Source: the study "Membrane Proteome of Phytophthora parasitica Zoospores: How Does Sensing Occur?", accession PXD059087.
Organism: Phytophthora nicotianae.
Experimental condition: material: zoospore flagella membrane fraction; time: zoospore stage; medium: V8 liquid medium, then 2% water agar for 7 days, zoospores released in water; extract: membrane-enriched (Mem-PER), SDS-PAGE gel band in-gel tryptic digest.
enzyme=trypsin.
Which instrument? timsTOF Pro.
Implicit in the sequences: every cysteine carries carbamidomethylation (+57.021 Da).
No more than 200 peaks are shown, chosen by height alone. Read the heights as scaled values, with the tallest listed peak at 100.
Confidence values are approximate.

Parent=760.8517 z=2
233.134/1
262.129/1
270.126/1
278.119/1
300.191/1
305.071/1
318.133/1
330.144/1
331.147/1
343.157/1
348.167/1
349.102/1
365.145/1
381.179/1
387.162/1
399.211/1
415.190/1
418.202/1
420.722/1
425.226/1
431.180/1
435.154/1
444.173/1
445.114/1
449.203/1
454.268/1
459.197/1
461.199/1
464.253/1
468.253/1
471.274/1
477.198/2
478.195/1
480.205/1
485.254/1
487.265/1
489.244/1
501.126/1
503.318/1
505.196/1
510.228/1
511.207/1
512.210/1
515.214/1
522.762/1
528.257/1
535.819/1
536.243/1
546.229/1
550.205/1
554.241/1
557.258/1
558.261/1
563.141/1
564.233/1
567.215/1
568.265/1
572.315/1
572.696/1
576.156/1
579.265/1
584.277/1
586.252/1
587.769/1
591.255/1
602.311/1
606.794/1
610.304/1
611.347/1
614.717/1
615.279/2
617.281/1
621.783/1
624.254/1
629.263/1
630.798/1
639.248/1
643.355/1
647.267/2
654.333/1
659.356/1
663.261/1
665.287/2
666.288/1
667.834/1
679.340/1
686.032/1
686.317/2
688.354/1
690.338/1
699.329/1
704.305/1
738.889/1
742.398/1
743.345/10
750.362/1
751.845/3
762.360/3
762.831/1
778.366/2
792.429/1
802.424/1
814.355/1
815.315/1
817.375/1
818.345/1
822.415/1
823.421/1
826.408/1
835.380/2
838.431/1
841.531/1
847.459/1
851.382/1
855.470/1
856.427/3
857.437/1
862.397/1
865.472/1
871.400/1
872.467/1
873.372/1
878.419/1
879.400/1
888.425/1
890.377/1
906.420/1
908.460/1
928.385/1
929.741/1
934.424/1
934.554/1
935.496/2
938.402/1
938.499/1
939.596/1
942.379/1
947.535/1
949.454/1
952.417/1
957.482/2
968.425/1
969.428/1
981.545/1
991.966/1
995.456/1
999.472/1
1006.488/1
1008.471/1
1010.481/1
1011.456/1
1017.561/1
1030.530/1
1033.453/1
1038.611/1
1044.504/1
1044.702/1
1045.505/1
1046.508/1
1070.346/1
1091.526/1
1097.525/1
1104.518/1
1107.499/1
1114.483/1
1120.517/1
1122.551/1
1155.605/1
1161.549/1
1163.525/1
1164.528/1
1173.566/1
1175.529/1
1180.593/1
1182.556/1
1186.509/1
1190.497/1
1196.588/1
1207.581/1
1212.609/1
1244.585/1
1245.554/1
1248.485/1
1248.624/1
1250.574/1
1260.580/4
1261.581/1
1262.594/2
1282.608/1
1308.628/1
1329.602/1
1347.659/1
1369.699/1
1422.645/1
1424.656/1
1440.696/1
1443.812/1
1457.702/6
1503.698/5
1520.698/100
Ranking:
1. PYSESTIGASFM[Oxidation]SK 99%
Elemental formula: C66H101N15O24S
Calculated monoisotopic mass: 1519.6865 Da
Mass error: +1.6 ppm
Bond coverage: 10 of 13
Order taken from the database: P1-Y2, M12-K14
Fragment ions:
* 381.179 = y3
* 528.257 = y4
* 615.279 = y5
* 686.317 = y6
* 743.345 = y7
* 856.427 = y8
* 957.482 = y9
* 1044.504 = y10
* 522.762 = y10++
* 1173.566 = y11
* 1260.580 = y12
* 630.798 = y12++
* 477.198 = b4
* 564.233 = b5
* 665.287 = b6
* 778.366 = b7
* 835.380 = b8
* 906.420 = b9
* 464.253 = y4-CH4SO
* 679.340 = y7-CH4SO
* 792.429 = y8-CH4SO
* 838.431 = y8-H2O
* 1196.588 = y12-CH4SO
* 621.783 = y12-H2O++
* 330.144 = b3-H2O
* 459.197 = b4-H2O
* 546.229 = b5-H2O
* 647.267 = b6-H2O
* 817.375 = b8-H2O
* 888.425 = b9-H2O
* 449.203 = a4
* 751.845 = p-H2O++
* 1520.698 = p
* 318.133 = EST internal
* 331.147 = b3-H2O iso1
* 666.288 = b6 iso1
* 857.437 = y8 iso1
* 1045.505 = y10 iso1
* 1046.508 = y10 iso2
* 1261.581 = y12 iso1